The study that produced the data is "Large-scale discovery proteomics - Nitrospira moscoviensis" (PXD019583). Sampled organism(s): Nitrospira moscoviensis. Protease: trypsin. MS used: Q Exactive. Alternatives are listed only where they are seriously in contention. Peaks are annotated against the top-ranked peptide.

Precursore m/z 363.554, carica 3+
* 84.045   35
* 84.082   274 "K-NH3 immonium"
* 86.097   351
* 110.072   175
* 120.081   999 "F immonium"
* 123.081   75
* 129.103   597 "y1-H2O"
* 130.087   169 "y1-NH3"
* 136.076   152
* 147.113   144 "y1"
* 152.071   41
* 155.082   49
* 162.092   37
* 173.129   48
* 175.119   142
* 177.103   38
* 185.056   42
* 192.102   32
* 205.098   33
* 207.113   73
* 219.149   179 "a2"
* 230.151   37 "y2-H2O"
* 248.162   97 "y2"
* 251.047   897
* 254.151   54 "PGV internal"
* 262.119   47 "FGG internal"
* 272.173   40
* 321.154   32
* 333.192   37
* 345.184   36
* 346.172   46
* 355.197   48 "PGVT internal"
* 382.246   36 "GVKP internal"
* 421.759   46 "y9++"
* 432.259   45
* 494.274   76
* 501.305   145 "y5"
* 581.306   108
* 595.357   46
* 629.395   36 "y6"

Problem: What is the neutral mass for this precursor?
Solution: The value is 1087.640 Da, the product of (m/z − 1.00728) and 3.

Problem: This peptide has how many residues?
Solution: The peptide has 11 residues.

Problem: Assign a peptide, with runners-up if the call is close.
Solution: VFGGVKPGVTK (99%)

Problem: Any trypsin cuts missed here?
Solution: Zero missed sites.

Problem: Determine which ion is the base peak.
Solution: That's F immonium at m/z 120.081, in other words the immonium ion of phenylalanine.

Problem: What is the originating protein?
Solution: Multidrug efflux system protein (NITMOv2_0022, A0A0K2G680), residues 799 to 809.